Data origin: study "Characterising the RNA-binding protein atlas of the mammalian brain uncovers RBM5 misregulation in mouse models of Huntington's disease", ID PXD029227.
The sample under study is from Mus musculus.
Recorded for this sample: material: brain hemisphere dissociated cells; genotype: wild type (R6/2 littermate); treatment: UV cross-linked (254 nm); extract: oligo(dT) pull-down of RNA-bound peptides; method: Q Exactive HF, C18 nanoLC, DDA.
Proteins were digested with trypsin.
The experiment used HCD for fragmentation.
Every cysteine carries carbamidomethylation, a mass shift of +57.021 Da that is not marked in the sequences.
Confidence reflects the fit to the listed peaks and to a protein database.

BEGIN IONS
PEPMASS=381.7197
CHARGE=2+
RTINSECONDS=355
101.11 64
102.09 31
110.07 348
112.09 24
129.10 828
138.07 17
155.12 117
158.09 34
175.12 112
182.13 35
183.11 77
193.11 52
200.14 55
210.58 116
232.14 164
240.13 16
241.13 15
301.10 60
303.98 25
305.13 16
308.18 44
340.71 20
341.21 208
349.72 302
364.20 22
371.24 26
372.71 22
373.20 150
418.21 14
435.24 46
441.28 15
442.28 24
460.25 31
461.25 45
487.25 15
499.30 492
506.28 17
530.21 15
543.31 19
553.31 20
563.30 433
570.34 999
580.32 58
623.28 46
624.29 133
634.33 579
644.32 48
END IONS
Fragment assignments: 101.11 is a1, 112.09 is R-NH3 immonium, 158.09 is y1-NH3, 175.12 is y1, 182.13 is b2-H2O, 183.11 is b2-NH3, 200.14 is b2, 240.13 is b3-NH3, 305.13 is y2-NH3, 349.72 is parent-CH4SO++, 371.24 is y3-CH4SO, 372.71 is parent-H2O++, 373.20 is parent-NH3++, 418.21 is y3-NH3, 435.24 is y3, 441.28 is b5, 442.28 is y4-CH4SO, 499.30 is y5-CH4SO, 506.28 is y4, 563.30 is y5, 570.34 is y6-CH4SO, 634.33 is y6
Ranked matches:
* KAGALM(+15.99)R | firm
Modifications: oxidation on M6 | Chemical formula: C31H59N11O9S | Mass error: +4.0 ppm | Intensity explained: 59% | Bonds covered: 6 of 6 | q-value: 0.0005 | Protein match: Shiftless antiviral inhibitor of ribosomal frameshifting protein homolog (Shfl, Q8CAK3) | Order not shown by the fragments: none